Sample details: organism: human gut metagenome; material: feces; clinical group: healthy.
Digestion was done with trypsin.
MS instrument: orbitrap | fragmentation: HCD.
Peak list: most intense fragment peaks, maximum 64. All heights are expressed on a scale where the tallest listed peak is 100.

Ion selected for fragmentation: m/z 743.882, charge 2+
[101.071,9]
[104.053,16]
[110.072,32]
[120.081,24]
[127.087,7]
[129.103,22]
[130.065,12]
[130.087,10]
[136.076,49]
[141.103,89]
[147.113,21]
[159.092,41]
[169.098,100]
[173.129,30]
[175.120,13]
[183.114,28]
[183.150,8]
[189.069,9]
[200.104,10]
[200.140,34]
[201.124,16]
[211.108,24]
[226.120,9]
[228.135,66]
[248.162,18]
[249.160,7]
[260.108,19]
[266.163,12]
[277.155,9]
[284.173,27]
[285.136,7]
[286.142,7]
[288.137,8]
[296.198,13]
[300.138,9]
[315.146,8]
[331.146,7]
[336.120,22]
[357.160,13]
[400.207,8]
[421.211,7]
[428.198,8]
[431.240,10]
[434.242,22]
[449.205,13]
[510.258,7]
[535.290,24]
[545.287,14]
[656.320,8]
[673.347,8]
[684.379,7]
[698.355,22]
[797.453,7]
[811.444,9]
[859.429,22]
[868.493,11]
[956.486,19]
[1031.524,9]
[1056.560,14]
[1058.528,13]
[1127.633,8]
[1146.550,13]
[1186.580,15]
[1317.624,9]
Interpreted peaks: 129.10 y1-H2O, 130.09 y1-NH3, 136.08 imm Y, 147.11 y1, 159.09 imm W, 200.14 a2, 211.11 b2-NH3, 228.14 b2, 248.16 y2, 286.14 int. IDG, 336.12 int. DGY, 434.24 y3, 449.21 int. IDGY, 535.29 y4, 698.36 y5, 811.44 y6, 956.49 y7-H2O, 1031.52 y8, 1146.55 y9
Proposed sequence: LNIDGYIYTWTK (confident)
Modified residues: none
Molecular formula: C71H103N15O20
Monoisotopic mass: 1485.7504 Da
Matched intensity: 38%
Observed mass: 1485.749 Da
Residues the ladder does not order: L1-N2, G5-Y6